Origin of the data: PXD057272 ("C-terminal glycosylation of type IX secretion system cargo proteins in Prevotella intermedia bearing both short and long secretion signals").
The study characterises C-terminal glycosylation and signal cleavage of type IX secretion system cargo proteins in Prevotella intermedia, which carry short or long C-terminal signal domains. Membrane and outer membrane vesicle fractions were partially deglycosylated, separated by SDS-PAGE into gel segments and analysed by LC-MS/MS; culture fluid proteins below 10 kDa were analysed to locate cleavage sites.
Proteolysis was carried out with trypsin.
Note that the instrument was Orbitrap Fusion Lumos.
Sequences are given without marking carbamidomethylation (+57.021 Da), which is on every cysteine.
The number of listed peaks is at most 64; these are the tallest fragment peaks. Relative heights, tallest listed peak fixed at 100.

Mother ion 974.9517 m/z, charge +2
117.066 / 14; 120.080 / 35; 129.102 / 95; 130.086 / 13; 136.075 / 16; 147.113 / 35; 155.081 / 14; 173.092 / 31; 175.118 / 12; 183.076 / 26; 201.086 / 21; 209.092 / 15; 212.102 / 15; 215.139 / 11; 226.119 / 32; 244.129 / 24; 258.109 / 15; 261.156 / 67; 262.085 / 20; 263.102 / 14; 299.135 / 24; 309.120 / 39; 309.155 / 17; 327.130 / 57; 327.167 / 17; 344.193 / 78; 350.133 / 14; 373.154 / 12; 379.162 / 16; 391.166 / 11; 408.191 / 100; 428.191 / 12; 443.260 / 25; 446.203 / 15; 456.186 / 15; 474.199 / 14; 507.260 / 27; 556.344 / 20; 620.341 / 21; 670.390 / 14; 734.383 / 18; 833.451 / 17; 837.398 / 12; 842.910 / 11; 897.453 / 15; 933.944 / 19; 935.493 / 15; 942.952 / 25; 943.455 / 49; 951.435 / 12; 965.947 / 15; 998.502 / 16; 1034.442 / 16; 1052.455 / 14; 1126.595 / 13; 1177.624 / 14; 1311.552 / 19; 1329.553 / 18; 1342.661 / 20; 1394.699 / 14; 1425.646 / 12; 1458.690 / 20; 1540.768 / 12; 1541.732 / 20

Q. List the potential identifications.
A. EAGSFDTDKTYNLVM[+15.9949]NK
P(correct): 0.99

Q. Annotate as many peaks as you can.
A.
y3: 408.191
y1-18: 129.102
y3-64: 344.193
y2: 261.156
b4-18: 327.130
precursor-64(2+)+i: 943.455
y1: 147.113
imm(F): 120.080
a2: 173.092
y4: 507.260
b2-18: 183.076
y4-64: 443.260
precursor-64(2+): 942.952
y2-17: 244.129
y5: 620.341
b2: 201.086
y5-64: 556.344
b14: 1541.732
y11: 1342.661
M[+15.9949]N internal: 262.085
b12-18: 1311.552
y6: 734.383
b12: 1329.553
y7-64: 833.451
imm(Y): 136.075
y8: 998.502
TYN internal: 379.162
b10-18: 1034.442
y7: 897.453
b3: 258.109
precursor-18(2+): 965.947
b5-18: 474.199
y6-64: 670.390
SFD internal: 350.133
b10: 1052.455
FD internal: 263.102
y10-64: 1177.624
y1-17: 130.086
y9: 1126.595
y14-18(2+): 837.398
y13-64: 1540.768
y3-17: 391.166

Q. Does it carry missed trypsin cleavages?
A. Missed cleavages: 1; C-terminal to K9.